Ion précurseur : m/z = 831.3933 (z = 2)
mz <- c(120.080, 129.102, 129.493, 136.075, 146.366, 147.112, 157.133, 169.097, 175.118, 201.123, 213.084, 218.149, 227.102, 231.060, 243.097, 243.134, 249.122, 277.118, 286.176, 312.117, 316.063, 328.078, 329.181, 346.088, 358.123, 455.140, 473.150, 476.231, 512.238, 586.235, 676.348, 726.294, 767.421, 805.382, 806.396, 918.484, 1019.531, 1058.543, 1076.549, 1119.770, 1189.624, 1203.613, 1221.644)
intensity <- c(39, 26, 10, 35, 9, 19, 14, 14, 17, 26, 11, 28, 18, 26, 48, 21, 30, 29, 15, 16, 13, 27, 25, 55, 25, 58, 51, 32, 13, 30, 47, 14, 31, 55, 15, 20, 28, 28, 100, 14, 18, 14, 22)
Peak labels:
* 1076.549 = y10+
* 455.140 = b4-H2O+
* 805.382 = y7+
* 346.088 = internal DDD
* 473.150 = b4+
* 243.097 = b2+
* 676.348 = y6+
* 476.231 = y4+
* 586.235 = b5+
* 1019.531 = y9+
* 218.149 = y2+
* 1058.543 = y10-H2O+
* 129.102 = y1-H2O+
* 201.123 = y2-NH3+
* 231.060 = internal DD
* 329.181 = y3-H2O+
* 358.123 = b3+
* 243.134 = internal IE
* 918.484 = y8+
* 147.112 = y1+
* 1189.624 = y11+
* 726.294 = b7-H2O+
Best hit: [Formyl]-VDDDLGTIESLEEAK - 85%; alternatively something else - 15%
Elemental formula: C69H112N16O31; Calculated monoisotopic mass: 1660.7679 Da; Mass error: +2.5 ppm; Explained intensity: 66%; Backbone bonds with an ion: 11 of 14; Source protein: Myosin-10 (Myh10, Q61879); Residues: 1380-1394; Species: Mus musculus; Measured neutral mass: 1660.772 Da; Order taken from the database: V1-D2, S10-L11

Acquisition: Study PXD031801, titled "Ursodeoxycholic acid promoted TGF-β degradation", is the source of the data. organism=Mus musculus. Peptides were generated by digestion with trypsin. Measured on Orbitrap Fusion Lumos (HCD).